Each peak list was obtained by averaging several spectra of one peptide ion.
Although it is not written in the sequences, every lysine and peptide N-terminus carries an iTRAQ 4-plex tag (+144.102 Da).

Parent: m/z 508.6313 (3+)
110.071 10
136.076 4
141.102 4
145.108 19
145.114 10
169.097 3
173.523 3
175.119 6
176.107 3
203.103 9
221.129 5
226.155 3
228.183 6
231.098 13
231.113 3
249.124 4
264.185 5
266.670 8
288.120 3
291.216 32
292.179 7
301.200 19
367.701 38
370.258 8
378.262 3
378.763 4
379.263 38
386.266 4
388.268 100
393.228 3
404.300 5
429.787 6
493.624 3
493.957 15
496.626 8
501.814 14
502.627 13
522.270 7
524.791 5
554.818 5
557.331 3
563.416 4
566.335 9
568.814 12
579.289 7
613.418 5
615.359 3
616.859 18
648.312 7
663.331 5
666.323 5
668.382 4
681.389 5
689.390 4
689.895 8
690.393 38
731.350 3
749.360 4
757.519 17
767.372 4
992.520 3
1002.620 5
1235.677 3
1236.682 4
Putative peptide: FTEGSTPKPK (0.99)
PTMs: only the fixed ones
Chemical formula: C61[13C]9H114N15[15N]3O19
Monoisotopic mass: 1522.8721 Da
Matched intensity: 58%
Bond coverage: 8 of 9
Residues the ladder does not order: P7-K8
Marked peaks:
145.11 tag ion
203.10 internal TE-CO
231.10 internal TE
264.19 a1
288.12 internal TEG
291.22 y1
292.18 b1
370.26 y2-H2O
379.26 y4++
388.27 y2
393.23 b2
429.79 y5++
501.81 y7++
502.63 prec-H2O+++
522.27 b3
557.33 y8-H2O++
566.34 y8++
568.81 b8++
579.29 b4
616.86 y9++
648.31 b5-H2O
666.32 b5
749.36 b6-H2O
757.52 y4
767.37 b6
1002.62 y7

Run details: The sample was prepared from Plasmodium falciparum. Fragmentation was done with HCD.